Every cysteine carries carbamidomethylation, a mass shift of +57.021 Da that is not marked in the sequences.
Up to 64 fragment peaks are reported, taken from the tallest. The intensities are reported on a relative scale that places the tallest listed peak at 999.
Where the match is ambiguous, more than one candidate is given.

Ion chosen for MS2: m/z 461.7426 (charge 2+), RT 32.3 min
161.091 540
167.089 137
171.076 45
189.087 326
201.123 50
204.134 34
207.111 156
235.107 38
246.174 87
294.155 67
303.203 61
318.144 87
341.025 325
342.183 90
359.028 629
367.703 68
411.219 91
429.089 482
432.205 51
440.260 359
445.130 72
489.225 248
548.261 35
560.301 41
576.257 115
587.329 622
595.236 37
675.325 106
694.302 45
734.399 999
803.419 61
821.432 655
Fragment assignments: none made
First choice: no reliable match
Measured neutral mass: 921.471 Da

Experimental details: The sample was prepared from Rattus rattus. Digestion: trypsin. Mass spectrometer used: LTQ Orbitrap Elite.